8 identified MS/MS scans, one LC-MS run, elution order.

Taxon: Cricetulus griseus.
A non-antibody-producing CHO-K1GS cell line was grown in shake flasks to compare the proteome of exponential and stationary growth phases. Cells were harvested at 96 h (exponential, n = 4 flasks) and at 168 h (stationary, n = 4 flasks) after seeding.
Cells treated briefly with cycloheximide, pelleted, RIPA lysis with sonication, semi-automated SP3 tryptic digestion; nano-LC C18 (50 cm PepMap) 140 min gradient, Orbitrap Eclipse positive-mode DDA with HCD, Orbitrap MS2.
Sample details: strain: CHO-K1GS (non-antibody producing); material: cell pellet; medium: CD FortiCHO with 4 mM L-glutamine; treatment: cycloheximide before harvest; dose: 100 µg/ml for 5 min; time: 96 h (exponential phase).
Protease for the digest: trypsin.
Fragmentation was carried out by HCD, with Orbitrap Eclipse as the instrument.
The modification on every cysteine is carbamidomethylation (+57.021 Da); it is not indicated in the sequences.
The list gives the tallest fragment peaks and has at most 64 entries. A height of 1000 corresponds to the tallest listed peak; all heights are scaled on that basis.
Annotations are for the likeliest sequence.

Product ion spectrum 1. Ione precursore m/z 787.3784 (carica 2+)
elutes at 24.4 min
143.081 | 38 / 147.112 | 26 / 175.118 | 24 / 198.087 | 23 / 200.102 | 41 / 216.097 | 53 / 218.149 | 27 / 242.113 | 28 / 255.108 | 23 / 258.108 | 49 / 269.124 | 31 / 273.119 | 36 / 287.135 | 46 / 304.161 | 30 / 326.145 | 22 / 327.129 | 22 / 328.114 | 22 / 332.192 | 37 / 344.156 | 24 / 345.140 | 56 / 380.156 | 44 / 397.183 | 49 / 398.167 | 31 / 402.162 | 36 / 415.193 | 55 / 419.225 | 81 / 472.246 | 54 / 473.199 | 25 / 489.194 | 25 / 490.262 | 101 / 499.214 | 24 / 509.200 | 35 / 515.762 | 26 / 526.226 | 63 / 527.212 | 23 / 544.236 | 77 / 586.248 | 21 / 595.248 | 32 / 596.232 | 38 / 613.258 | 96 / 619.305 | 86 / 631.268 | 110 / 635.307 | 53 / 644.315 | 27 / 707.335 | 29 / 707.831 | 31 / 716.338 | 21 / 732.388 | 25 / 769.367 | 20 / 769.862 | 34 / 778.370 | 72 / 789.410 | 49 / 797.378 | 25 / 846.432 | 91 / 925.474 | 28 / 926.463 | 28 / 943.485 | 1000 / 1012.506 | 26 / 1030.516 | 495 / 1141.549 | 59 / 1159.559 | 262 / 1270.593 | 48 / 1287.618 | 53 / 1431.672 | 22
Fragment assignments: 147.112 y1+ +K, 218.149 y2+ +A, 332.192 y3+ +N, 419.225 y4+ +S, 490.262 y5+ +A, 619.305 y6+ +E, 732.388 y7+ +L, 789.410 y8+ +G, 846.432 y9+ +G, 943.485 y10+ +P, 472.246 y10++, 1030.516 y11+ +S, 515.762 y11++, 1159.559 y12+ +E, 1287.618 y13+ +Q, 644.315 y13++, 1431.672 y15+ +GS, 716.338 y15++, 143.081 b2+ +AA, 200.102 b3+ +G, 287.135 b4+ +S, 415.193 b5+ +Q, 544.236 b6+ +E, 631.268 b7+ +S, 925.474 y10-H2O+, 926.463 y10-NH3+, 1012.506 y11-H2O+, 1141.549 y12-H2O+, 1270.593 y13-NH3+, 635.307 y13-H2O++, 707.335 y15-H2O++, 707.831 y15-NH3++, 269.124 b4-H2O+, 397.183 b5-H2O+, 398.167 b5-NH3+, 526.226 b6-H2O+, 527.212 b6-NH3+, 613.258 b7-H2O+, 778.370 precursor-H2O++, 198.087 internal-SQ-H2O, 216.097 internal-SQ, 242.113 internal-SPG, 255.108 internal-GSQ-H2O, 258.108 internal-QE, 273.119 internal-GSQ, 327.129 internal-SQE-H2O, 344.156 internal-AGSQ, 345.140 internal-SQE, 402.162 internal-GSQE
Putative IDs:
1. AAGSQESPGGLEASNAK (secure)
Modifications: none
Molecular formula: C63H104N20O27
Explained intensity: 90%
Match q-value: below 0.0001

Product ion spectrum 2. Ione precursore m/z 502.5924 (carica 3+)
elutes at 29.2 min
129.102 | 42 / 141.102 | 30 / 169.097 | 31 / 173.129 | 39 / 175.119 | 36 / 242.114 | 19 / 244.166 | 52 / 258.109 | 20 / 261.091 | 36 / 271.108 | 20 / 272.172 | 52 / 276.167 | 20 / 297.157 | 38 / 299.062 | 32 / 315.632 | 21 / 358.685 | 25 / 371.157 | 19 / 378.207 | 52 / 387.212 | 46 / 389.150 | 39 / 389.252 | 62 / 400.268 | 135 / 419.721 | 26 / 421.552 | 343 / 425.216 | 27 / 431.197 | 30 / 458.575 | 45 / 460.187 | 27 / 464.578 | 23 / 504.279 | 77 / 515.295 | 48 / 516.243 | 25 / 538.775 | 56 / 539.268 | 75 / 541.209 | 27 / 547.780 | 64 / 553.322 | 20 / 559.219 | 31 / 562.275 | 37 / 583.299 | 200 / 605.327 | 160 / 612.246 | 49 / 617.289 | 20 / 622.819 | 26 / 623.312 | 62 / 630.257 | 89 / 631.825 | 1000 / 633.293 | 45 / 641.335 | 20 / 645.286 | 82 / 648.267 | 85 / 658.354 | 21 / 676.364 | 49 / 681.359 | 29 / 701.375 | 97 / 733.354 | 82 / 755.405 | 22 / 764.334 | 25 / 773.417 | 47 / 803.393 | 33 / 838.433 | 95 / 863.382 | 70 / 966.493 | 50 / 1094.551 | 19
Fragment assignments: 175.119 y1+ +R, 276.167 y2+ +T, 389.252 y3+ +L, 504.279 y4+ +D, 605.327 y5+ +T, 676.364 y6+ +A, 773.417 y7+ +P, 387.212 y7++, 464.578 y12+++, 733.354 b7+, 658.354 y6-H2O+, 755.405 y7-H2O+, 378.207 y7-H2O++
Putative IDs:
1. GGPYKTEPATDLTR (secure)
Modifications: none
Molecular formula: C65H104N18O23
Explained intensity: 16%
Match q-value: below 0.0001
Protein: Terpene cyclase/mutase family member (Lss, G3H8Y0)
Probably mixed in: MEQSTAVPAQQHWDKPR, charge 4, m/z 503.00; its peaks: 261.091 b2+, 272.172 y2+, 389.150 b3+, 400.268 y3+, 515.295 y4+, 648.267 b6+, 701.375 y5+, 838.433 y6+, 966.493 y7+, 1094.551 y8+

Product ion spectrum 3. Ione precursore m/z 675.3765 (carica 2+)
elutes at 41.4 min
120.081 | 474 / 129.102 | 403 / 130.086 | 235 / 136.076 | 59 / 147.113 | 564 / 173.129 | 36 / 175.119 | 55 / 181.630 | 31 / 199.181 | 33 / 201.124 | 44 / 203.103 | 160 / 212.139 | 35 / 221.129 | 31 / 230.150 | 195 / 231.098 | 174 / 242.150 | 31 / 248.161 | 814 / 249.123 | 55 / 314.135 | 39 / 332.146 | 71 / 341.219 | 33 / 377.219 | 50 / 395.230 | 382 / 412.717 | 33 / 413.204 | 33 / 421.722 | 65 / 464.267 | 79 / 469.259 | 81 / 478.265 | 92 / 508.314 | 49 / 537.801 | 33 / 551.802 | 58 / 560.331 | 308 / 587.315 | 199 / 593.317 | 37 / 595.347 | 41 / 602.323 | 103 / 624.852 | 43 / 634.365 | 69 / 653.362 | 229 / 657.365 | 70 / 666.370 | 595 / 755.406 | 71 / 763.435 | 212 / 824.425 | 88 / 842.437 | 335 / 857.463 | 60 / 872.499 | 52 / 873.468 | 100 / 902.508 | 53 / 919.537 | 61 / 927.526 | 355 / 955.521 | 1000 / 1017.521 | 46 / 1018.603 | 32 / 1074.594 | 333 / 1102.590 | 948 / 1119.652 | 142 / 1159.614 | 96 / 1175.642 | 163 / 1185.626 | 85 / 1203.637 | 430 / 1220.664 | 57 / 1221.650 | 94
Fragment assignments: 147.113 y1+ +K, 248.161 y2+ +T, 395.230 y3+ +F, 508.314 y4+ +I, 595.347 y5+ +S, 763.435 y7+ +PA, 919.537 y8+ +R, 1018.603 y9+ +V, 1119.652 y10+ +T, 560.331 y10++, 624.852 y11++ +E, 231.098 b2+ +TE, 332.146 b3+ +T, 587.315 b5+ +VR, 755.406 b7+ +PA, 842.437 b8+ +S, 421.722 b8++, 955.521 b9+ +I, 478.265 b9++, 1102.590 b10+ +F, 551.802 b10++, 1203.637 b11+ +T, 602.323 b11++, 129.102 y1-H2O+, 130.086 y1-NH3+, 230.150 y2-H2O+, 377.219 y3-H2O+, 902.508 y8-NH3+, 314.135 b3-H2O+, 413.204 b4-H2O+, 824.425 b8-H2O+, 412.717 b8-H2O++, 469.259 b9-H2O++, 1185.626 b11-H2O+, 593.317 b11-H2O++, 203.103 a2+, 927.526 a9+, 1074.594 a10+, 1175.642 a11+, 173.129 internal-TV-CO, 201.124 internal-TV, 221.129 internal-FT-CO, 249.123 internal-FT, 120.081 Imm-F
Putative IDs:
1. TETVRPASIFTK (secure)
Modifications: none
Molecular formula: C60H100N16O19
Explained intensity: 83%
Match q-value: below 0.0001
Protein: Carnitine O-palmitoyltransferase 2, mitochondrial (Cpt2, G3GTN3)

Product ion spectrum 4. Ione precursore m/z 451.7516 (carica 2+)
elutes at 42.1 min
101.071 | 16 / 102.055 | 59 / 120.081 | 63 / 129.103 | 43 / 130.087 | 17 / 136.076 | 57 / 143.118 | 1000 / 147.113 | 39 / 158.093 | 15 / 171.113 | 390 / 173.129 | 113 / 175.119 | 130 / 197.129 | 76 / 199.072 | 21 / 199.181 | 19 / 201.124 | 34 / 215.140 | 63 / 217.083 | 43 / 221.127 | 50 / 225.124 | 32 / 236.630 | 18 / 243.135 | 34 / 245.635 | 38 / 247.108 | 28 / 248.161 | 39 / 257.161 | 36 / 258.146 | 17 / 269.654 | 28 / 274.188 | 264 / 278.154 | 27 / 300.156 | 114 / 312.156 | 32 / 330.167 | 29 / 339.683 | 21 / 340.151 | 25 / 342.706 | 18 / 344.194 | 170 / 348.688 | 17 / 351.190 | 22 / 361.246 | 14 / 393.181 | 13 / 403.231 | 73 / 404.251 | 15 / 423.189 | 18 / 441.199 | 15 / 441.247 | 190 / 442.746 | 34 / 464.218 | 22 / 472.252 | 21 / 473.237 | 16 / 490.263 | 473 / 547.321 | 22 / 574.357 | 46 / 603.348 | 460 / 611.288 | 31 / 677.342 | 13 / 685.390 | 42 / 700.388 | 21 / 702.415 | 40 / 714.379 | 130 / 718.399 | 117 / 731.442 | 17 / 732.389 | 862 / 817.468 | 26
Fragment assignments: 175.119 y1+ +R, 274.188 y2+ +V, 403.231 y3+ +E, 490.263 y4+ +S, 245.635 y4++, 603.348 y5+ +L, 732.389 y6+ +E, 171.113 b2+ +GI, 300.156 b3+ +E, 158.093 y1-NH3+, 257.161 y2-NH3+, 472.252 y4-H2O+, 473.237 y4-NH3+, 236.630 y4-H2O++, 714.379 y6-H2O+, 143.118 a2+, 442.746 precursor-H2O++, 173.129 internal-LS-CO, 199.072 internal-SE-H2O, 201.124 internal-LS, 215.140 internal-IE-CO, 217.083 internal-SE, 225.124 internal-IE-H2O, 243.135 internal-IE, 312.156 internal-ELS-H2O, 330.167 internal-ELS, 102.055 Imm-E
Putative IDs:
1. GIELSEVR (secure)
Modifications: none
Molecular formula: C38H67N11O14
Explained intensity: 76%
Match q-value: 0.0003

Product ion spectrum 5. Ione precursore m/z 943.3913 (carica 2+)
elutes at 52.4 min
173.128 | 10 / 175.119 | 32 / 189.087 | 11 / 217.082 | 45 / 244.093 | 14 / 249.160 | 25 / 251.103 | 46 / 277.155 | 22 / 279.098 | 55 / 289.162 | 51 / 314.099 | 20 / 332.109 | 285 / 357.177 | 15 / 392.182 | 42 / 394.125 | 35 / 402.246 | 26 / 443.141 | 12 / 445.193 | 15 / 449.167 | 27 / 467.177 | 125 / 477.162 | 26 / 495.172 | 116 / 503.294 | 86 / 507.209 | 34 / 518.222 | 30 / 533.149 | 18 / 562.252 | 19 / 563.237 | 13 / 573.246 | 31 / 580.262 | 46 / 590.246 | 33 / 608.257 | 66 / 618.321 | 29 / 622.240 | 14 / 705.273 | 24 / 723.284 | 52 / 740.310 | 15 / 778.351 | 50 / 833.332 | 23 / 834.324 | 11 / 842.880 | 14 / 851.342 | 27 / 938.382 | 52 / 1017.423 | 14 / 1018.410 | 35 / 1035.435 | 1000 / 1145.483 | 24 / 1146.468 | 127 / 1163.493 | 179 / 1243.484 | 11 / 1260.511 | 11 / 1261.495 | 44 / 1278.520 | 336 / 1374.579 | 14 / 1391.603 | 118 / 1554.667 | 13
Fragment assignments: 175.119 y1+ +R, 289.162 y2+ +N, 402.246 y3+ +I, 503.294 y4+ +T, 618.321 y5+ +D, 778.351 y6+ +C, 938.382 y7+ +C, 1035.435 y8+ +P, 518.222 y8++, 1163.493 y9+ +Q, 1278.520 y10+ +D, 1391.603 y11+ +L, 1554.667 y12+ +Y, 217.082 b2+ +TD, 332.109 b3+ +D, 495.172 b4+ +Y, 608.257 b5+ +L, 723.284 b6+ +D, 851.342 b7+ +Q, 1017.423 y8-H2O+, 1018.410 y8-NH3+, 1145.483 y9-H2O+, 1146.468 y9-NH3+, 573.246 y9-H2O++, 1260.511 y10-H2O+, 1261.495 y10-NH3+, 1374.579 y11-NH3+, 314.099 b3-H2O+, 477.162 b4-H2O+, 590.246 b5-H2O+, 705.273 b6-H2O+, 833.332 b7-H2O+, 189.087 a2+, 467.177 a4+, 580.262 a5+, 244.093 internal-DQ, 249.160 internal-YL-CO, 251.103 internal-DY-CO, 277.155 internal-YL, 279.098 internal-DY, 357.177 internal-LDQ, 392.182 internal-DYL, 394.125 internal-DDY, 507.209 internal-DDYL, 533.149 internal-PCCD
Putative IDs:
1. TDDYLDQPCCDTINR (secure)
Modifications: only the fixed ones
Molecular formula: C75H116N22O31S2
Explained intensity: 96%
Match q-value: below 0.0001

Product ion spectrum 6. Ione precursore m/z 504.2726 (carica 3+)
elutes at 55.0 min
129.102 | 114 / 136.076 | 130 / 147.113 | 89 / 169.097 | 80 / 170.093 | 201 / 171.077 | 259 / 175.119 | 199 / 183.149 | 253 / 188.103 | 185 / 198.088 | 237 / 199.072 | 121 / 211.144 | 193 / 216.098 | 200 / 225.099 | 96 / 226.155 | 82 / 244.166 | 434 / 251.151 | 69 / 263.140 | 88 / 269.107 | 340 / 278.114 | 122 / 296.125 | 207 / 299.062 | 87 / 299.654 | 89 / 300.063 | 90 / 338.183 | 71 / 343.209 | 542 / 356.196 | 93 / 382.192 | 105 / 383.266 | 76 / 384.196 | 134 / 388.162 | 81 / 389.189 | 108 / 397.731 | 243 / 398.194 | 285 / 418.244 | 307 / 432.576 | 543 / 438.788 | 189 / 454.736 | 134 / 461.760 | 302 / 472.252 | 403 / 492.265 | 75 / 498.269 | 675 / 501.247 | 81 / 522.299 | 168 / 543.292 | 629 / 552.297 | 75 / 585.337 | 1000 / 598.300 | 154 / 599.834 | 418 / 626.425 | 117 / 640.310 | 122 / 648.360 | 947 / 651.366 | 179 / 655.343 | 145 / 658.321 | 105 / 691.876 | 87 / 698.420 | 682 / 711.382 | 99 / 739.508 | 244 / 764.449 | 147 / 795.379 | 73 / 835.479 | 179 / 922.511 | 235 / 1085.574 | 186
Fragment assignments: 175.119 y1+ +R, 343.209 y3+ +PA, 472.252 y4+ +E, 585.337 y5+ +L, 698.420 y6+ +L, 835.479 y7+ +H, 418.244 y7++, 922.511 y8+ +S, 461.760 y8++, 1085.574 y9+ +Y, 543.292 y9++, 599.834 y10++ +L, 648.360 y11++ +P, 432.576 y11+++, 691.876 y12++ +S, 216.098 b2+ +QS, 198.088 b2-H2O+, 199.072 b2-NH3+, 296.125 b3-NH3+, 658.321 b6-H2O+, 795.379 b7-H2O+, 398.194 b7-H2O++, 454.736 b8-H2O++, 188.103 a2+, 498.269 precursor-H2O+++, 169.097 internal-PA, 183.149 internal-PL-CO, 211.144 internal-PL, 225.099 internal-SH, 251.151 internal-HL, 338.183 internal-SHL, 388.162 internal-YSH, 501.247 internal-LYSH, 598.300 internal-PLYSH, 711.382 internal-PLYSHL, 136.076 Imm-Y
Putative IDs:
1. QSPLYSHLLEPAR (secure)
Modifications: none
Molecular formula: C68H107N19O20
Explained intensity: 71%
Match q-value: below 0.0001
Probably mixed in: MHLGLVIPK, charge 2, m/z 504.31; its peaks: 147.113 y1+, 244.166 y2+, 269.107 b2+, 382.192 b3+, 552.297 b5+, 626.425 y6+, 651.366 b6+, 739.508 y7+, 764.449 b7+

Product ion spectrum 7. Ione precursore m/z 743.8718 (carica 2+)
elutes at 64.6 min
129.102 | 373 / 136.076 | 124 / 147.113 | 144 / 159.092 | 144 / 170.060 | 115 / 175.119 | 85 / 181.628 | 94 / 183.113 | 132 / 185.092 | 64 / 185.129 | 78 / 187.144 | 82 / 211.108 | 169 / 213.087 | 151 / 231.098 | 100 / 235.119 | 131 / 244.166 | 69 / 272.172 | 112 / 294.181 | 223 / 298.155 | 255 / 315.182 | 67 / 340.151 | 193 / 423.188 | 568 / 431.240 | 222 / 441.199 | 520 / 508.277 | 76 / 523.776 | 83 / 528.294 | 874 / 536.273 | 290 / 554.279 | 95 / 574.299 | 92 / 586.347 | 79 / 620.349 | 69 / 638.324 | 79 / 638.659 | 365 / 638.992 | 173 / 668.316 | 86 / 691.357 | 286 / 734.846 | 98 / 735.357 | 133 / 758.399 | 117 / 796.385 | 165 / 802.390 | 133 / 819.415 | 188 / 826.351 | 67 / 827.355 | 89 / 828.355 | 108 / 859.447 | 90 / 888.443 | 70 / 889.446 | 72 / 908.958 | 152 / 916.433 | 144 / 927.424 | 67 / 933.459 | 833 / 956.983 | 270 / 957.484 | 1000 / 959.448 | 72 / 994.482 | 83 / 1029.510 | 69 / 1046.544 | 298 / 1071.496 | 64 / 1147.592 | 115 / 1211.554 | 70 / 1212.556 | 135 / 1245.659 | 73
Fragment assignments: 147.113 y1+ +K, 294.181 y2+ +F, 431.240 y3+ +H, 528.294 y4+ +P, 691.357 y5+ +Y, 819.415 y6+ +Q, 933.459 y7+ +N, 1046.544 y8+ +L, 523.776 y8++, 1147.592 y9+ +T, 574.299 y9++, 211.108 b2+ +[Gln->pyro-Glu]-QV, 340.151 b3+ +E, 441.199 b4+ +T, 554.279 b5+ +L, 796.385 b7+ +NQ, 959.448 b8+ +Y, 129.102 y1-H2O+, 802.390 y6-NH3+, 916.433 y7-NH3+, 1029.510 y8-NH3+, 423.188 b4-H2O+, 536.273 b5-H2O+, 183.113 a2+, 735.357 precursor-NH3++, 213.087 internal-ET-H2O, 231.098 internal-ET, 235.119 internal-PH, 136.076 Imm-Y
Putative IDs:
1. [Gln->pyro-Glu]-QVETLNQYPHFK (secure)
Modifications: cyclisation to pyroglutamate on the N-terminus
Molecular formula: C69H99N17O20
Explained intensity: 59%
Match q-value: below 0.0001

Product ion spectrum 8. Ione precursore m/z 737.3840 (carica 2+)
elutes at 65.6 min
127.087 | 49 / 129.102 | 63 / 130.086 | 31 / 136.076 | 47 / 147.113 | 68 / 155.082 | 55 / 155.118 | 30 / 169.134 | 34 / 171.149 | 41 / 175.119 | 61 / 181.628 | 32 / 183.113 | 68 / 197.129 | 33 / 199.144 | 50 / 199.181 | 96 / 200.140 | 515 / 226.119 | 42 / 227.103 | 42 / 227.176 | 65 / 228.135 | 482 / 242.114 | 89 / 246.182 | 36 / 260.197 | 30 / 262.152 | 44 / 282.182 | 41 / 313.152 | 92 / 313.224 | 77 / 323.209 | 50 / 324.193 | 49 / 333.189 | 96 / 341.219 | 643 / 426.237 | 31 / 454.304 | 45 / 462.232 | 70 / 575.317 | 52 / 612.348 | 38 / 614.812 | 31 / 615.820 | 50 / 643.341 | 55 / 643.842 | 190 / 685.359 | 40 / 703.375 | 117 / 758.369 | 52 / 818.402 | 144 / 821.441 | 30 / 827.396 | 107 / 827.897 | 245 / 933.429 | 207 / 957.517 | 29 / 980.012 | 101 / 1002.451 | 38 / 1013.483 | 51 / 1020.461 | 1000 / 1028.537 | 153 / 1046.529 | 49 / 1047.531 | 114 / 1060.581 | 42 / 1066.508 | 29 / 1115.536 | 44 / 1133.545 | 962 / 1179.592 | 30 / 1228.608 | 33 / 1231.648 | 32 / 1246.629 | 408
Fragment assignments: 175.119 y1+ +R, 262.152 y2+ +S, 333.189 y3+ +A, 462.232 y4+ +E, 575.317 y5+ +L, 703.375 y6+ +Q, 818.402 y7+ +D, 933.429 y8+ +D, 1020.461 y9+ +S, 1133.545 y10+ +L, 1246.629 y11+ +L, 228.135 b2+ +NL, 341.219 b3+ +L, 454.304 b4+ +L, 685.359 y6-H2O+, 1002.451 y9-H2O+, 1115.536 y10-H2O+, 1228.608 y11-H2O+, 614.812 y11-H2O++, 323.209 b3-H2O+, 324.193 b3-NH3+, 200.140 a2+, 313.224 a3+, 199.181 internal-LL-CO, 227.176 internal-LL
Putative IDs:
1. NLLLSDDQLEASR (secure)
Modifications: none
Molecular formula: C61H104N18O24
Explained intensity: 69%
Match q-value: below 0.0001
Protein: Sidoreflexin (Sfxn3, G3IDB0)